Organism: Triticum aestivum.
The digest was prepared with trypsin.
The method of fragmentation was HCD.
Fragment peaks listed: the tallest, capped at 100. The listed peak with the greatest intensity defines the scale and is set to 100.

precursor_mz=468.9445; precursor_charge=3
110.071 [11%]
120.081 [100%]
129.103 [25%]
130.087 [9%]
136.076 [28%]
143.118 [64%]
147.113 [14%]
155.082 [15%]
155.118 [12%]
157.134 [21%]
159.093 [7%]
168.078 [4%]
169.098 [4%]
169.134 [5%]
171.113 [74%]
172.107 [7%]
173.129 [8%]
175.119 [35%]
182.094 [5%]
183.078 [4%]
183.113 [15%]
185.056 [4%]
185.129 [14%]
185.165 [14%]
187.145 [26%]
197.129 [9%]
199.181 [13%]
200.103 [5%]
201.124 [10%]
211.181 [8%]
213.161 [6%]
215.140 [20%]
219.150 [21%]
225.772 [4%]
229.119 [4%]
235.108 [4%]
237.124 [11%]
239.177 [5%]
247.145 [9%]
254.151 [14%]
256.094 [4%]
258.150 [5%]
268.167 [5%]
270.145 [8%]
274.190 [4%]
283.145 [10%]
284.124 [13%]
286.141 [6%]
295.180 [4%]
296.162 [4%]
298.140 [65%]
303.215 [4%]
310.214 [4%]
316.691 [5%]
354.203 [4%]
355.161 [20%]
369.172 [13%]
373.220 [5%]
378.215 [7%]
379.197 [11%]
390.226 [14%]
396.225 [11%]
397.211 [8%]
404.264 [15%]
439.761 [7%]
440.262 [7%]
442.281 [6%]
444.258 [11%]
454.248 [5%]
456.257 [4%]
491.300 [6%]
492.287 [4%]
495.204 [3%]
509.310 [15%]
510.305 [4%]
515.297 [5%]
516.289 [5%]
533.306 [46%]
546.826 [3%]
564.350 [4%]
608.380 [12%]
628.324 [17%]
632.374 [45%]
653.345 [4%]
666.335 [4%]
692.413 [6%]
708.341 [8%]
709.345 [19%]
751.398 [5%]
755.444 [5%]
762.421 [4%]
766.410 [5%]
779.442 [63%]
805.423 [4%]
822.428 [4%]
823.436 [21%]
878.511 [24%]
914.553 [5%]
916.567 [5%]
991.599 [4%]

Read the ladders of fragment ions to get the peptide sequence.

Precursor at m/z 468.9445 and 3+, hence neutral mass 1403.812 Da.

y ions, from the C-terminus, starting at water plus a proton (19.018):
y1 175.119: +156.101 = R
y2 303.215: +128.096 = K
y3 404.264: +101.049 = T
y4 533.306: +129.042 = E
y5 632.374: +99.068 = V
y6 779.442: +147.068 = F
y7 878.511: +99.069 = V
y8 991.599: +113.088 = L/I
Final y -> MH+: 413.22 = residues left unassigned

What the steps support is <gap 413.22>LVFVETKR; they leave the rest open. Read L as L or I.

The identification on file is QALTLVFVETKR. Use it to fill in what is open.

Gap 413.22 -> QALT (413.227)
Calculated mass 1403.814 Da; observed 1403.812 Da.

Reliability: confident
Peak annotations:
120.081: imm(F)
172.107: a2
175.119: y1
182.094: b2-H2O
183.078: b2-NH3
200.103: b2
258.150: y4-H2O^2+
295.180: b3-H2O
296.162: b3-NH3
303.215: y2
316.691: y5^2+
390.226: y6^2+
396.225: b4-H2O
397.211: b4-NH3
404.264: y3
439.761: y7^2+
440.262: y7^2+ iso1
509.310: b5-H2O
515.297: y4-H2O
533.306: y4
546.826: y9^2+
608.380: b6-H2O
632.374: y5
755.444: b7-H2O
762.421: y6-NH3
779.442: y6
878.511: y7
991.599: y8